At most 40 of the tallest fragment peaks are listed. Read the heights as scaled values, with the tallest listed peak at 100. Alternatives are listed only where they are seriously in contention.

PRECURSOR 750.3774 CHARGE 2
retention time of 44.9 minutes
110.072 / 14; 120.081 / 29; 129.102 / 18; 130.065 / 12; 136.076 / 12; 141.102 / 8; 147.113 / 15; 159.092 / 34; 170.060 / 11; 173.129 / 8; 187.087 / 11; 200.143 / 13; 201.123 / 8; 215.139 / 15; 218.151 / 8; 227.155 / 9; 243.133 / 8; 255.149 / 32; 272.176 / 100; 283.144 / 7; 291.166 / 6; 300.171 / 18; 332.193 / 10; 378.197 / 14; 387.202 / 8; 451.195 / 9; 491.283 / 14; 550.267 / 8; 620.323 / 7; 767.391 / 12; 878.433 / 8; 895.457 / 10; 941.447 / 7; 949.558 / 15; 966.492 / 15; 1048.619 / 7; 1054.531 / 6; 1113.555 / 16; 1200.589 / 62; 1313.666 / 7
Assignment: WISFAQFELSSGK
Probability: 0.99
Modified residues: none
Calculated monoisotopic mass: 1498.7456 Da
Error: -3.6 ppm
Share of listed intensity explained: 67%
Bonds covered: 11 of 12
From protein: Crooked neck-like protein 1 (CRNKL1, Q9BZJ0)
Taxon: Homo sapiens
Neutral mass: 1498.740 Da
Order taken from the database: S11-G12
Fragment matches:
| m/z | ion |
|---|---|
| 147.113 | y1 |
| 291.166 | y3 |
| 378.197 | y4 |
| 491.283 | y5 |
| 620.323 | y6 |
| 767.391 | y7 |
| 895.457 | y8 |
| 966.492 | y9 |
| 1113.555 | y10 |
| 1200.589 | y11 |
| 1313.666 | y12 |
| 300.171 | b2 |
| 387.202 | b3 |
| 129.102 | y1-H2O |
| 272.176 | a2 |
| 173.129 | int. IS-CO |
| 201.123 | int. IS |
| 215.139 | int. EL-CO |
| 243.133 | int. EL |
| 120.081 | imm F |
| 159.092 | imm W |

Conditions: The sample is from Homo sapiens. Sample conditions: run type: fraction series; strain: Hep3B; material: cells; health: hepatocellular carcinoma; method: Q Exactive, data-dependent LC-MS/MS; fraction: fraction 19. Ion dissociation was performed by HCD.